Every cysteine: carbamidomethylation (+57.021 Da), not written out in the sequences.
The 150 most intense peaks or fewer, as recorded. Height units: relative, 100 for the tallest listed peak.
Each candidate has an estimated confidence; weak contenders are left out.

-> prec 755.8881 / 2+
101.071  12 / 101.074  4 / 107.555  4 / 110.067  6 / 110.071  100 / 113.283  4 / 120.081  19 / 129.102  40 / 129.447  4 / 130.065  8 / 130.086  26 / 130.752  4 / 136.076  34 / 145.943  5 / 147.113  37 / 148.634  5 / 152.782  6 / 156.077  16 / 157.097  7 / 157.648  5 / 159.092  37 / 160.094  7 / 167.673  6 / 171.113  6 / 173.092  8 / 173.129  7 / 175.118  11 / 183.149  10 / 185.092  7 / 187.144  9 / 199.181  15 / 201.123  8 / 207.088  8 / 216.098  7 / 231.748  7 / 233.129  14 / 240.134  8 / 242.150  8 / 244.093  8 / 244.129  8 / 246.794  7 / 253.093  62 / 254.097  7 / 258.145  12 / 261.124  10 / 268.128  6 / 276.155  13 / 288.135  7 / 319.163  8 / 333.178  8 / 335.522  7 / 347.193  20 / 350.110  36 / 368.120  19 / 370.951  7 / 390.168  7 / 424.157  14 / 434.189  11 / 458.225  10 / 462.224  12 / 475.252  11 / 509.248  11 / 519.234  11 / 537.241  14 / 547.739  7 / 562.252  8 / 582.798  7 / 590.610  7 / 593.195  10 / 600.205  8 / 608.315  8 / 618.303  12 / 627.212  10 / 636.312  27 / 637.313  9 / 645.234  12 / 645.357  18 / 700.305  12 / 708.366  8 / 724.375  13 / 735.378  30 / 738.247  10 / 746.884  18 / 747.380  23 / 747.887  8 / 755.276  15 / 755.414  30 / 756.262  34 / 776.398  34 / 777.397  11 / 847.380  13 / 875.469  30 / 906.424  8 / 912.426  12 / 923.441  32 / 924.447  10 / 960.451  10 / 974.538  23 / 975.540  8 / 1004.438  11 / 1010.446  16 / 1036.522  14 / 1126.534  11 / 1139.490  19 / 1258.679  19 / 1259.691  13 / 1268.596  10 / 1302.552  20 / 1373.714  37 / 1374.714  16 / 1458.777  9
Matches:
- HN(+0.98)GNIVVMGLQAEK: confident, 99%
Monoisotopic mass: 1509.7610 Da
Matched intensity: 52%
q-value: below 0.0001
Neutral mass: 1509.762 Da
Stretches of unproven order: G3-N4
Fragment ions: imm H (110.071); b(2) (253.093); y(1)-H2O (129.102); y(1) (147.113); y(13) (1373.714); y(7) (776.398); b(9) (923.441); b(7) (735.378); y(8) (875.469); b(6) (636.312); y(1)-NH3 (130.086); y(9) (974.538); precursor-NH3 2+ (747.380); y(3) (347.193); y(12) (1258.679); y(6) (645.357); precursor-H2O 2+ (746.884); y(13) iso1 (1374.714); b(5) (537.241); b(10) (1036.522); b(4) (424.157); y(12) iso1 (1259.691); y(2) (276.155); b(9) 2+ (462.224); y(2)-H2O (258.145); imm Q (101.071); y(4) (475.252); a(5) (509.248); b(5)-H2O (519.234); y(7) iso1 (777.397); y(4)-NH3 (458.225); b(9) iso1 (924.447); b(6) iso1 (637.313); precursor-NH3 2+ iso1 (747.887); y(9) iso1 (975.540); a(6) (608.315); b(9)-NH3 (906.424); int LQ (242.150); int VMG (288.135); b(2) iso1 (254.097); b(11) 2+ (582.798); int GL (171.113)

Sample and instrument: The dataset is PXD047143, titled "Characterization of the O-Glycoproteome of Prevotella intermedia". The sample material stems from Prevotella intermedia ATCC 25611 = DSM 20706. The sample: strain: ATCC 25611. For digestion, trypsin was used. Mass spectrometer: Orbitrap Fusion Lumos.